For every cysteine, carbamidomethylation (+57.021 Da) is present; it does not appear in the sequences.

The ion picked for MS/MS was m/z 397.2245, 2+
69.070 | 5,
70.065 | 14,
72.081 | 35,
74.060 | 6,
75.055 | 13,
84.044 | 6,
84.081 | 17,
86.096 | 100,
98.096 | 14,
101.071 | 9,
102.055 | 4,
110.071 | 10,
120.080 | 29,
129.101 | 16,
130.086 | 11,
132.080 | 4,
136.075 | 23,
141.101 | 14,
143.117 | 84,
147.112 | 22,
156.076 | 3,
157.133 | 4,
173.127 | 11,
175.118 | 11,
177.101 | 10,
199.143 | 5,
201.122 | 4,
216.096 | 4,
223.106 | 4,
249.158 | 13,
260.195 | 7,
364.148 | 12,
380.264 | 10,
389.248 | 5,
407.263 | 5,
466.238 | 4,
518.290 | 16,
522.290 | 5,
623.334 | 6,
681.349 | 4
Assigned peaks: {"147.112": "y1", "260.195": "y2", "407.263": "y3", "522.290": "y4", "129.101": "y1-H2O", "130.086": "y1-NH3", "74.060": "a1", "84.081": "imm. K-NH3", "86.096": "imm. L/I", "120.080": "imm. F"}
Proposed sequence: TLGDFIK
P(correct): 35%
Lower-ranked matches: TIGDFLK (35%); SLGEFIK (20%)

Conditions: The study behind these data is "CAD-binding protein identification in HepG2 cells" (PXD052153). The specimen is from Homo sapiens. Sample conditions: strain: HepG2; material: cell lysate; genotype: stable expression of FLAG-tagged CAD; treatment: pull-down with bait FLAG-CAD; extract: anti-FLAG M2 affinity purification, on-bead tryptic digest. enzyme=trypsin. How were the spectra acquired? On Q Exactive, using HCD.